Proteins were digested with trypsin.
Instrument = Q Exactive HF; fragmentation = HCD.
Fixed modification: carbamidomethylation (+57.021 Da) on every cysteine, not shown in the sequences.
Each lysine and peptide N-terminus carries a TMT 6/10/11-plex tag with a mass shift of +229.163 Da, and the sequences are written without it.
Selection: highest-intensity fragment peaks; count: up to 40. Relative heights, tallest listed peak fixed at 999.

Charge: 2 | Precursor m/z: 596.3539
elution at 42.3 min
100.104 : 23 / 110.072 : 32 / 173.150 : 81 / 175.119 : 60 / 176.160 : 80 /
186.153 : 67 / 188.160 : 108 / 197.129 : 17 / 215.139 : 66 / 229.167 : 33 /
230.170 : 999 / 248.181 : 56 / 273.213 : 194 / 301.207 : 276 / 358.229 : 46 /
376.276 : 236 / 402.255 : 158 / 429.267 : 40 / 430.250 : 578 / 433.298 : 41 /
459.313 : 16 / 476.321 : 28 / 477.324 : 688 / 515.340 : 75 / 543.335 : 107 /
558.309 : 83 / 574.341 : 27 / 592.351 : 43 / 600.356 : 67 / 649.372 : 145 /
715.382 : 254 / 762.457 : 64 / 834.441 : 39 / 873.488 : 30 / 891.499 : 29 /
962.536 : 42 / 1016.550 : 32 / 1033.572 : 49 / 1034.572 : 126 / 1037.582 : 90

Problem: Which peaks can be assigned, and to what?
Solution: 230.170 is tag ion, 273.213 is a1, 301.207 is b1, 376.276 is y1, 402.255 is a2, 430.250 is b2, 459.313 is y2-H2O, 477.324 is y2, 515.340 is a3, 543.335 is b3, 574.341 is y3-H2O, 592.351 is y3, 600.356 is b4, 649.372 is y4, 715.382 is b5, 762.457 is y5, 873.488 is y6-H2O, 891.499 is y6

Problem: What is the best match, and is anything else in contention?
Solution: AEIGDTK, confident

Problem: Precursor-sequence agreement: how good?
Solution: The m/z calculates to 596.3529, so the error is +1.7 ppm.

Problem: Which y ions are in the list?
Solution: y1, y2, y3, y4, y5 and y6.

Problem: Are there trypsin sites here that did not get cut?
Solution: There are none.

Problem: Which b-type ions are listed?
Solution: b1, b2, b3, b4 and b5.